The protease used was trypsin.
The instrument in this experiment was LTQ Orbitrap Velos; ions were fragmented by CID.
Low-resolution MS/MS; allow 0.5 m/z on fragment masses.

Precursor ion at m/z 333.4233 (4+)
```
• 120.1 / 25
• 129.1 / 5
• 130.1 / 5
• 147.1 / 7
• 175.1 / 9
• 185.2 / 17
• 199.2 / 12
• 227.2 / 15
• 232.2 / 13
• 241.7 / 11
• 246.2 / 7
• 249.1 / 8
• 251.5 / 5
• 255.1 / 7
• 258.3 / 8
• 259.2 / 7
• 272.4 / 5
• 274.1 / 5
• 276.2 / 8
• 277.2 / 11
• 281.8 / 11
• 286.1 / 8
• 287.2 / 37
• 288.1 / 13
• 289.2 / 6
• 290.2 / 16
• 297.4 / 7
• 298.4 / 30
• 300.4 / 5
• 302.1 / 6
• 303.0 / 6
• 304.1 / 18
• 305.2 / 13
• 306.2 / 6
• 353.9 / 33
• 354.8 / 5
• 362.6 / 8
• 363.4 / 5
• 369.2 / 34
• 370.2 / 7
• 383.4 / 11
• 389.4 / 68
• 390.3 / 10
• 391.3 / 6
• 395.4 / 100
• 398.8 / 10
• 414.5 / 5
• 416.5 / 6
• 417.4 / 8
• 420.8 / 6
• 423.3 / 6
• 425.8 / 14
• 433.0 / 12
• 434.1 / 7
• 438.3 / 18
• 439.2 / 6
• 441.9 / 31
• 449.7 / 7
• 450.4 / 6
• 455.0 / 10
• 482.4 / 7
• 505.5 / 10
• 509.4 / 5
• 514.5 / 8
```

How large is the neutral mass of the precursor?
Neutral mass = 4 × (m/z − 1.00728) = 1329.664 Da.

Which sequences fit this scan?
#1 FREC(+71.04)ELIHGR 90%

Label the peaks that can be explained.
395.4	y9+++
287.2	b2-NH3
369.2	y3
298.4	y5++
120.1	imm F
304.1	b2 or b4++
185.2	y3++
232.2	y2
433.0	b3
241.7	y4++
175.1	y1
276.2	a2
370.2	y3 isotope

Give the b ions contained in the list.
b3.

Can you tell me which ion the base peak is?
The peak at m/z 395.4 comes from y9+++, that is, the last 9 residues (RECELIHGR), charge 3+.

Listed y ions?
y1, y2, y3, y4, y5 and y9.

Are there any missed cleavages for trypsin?
1 altogether: after R2.